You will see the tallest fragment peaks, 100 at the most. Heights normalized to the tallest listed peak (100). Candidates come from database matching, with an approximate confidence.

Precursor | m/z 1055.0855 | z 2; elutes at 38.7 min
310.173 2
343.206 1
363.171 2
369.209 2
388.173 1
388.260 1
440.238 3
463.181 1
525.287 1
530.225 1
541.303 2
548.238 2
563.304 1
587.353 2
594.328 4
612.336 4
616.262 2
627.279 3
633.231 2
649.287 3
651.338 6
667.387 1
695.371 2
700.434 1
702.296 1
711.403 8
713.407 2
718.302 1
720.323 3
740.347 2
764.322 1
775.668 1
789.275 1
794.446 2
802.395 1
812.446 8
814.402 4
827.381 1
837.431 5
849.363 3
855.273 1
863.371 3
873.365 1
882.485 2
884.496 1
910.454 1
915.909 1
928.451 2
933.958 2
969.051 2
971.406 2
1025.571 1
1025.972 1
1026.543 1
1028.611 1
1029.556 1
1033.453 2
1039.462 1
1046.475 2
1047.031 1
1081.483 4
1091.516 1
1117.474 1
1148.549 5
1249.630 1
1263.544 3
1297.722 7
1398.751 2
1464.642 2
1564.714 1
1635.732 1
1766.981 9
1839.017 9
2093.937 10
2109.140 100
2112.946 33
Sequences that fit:
* TAVAPTAVTPGDTVQLAQLQK 0.99
Formula: C92H157N25O31
Monoisotopic mass: 2108.1477 Da
Share of listed intensity explained: 17%
Bond coverage: 10 of 20
Protein: Membrane protein insertase YidC (yidC, A0A1M5NUQ2)
Observed mass: 2108.156 Da
Order taken from the database: T1-A2, V3-A4, P5-T6, P10-D12, T13-Q15, A17-Q18, L19-K21
Matched peaks: y(3) 388.26; b(6) 541.30; y(5) 587.35; b(7)-H2O 594.33; b(7) 612.34; y(6) 700.43; b(8) 711.40; b(9)-H2O 794.45; b(9) 812.45; y(19)^2 969.05; y(9) 1028.61; y(12) 1297.72; y(13) 1398.75; y(17) 1766.98

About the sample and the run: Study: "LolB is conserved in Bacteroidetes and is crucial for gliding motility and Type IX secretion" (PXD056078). Material from Flavobacterium johnsoniae was analysed. The digest was prepared with trypsin. Source instrument: timsTOF Pro.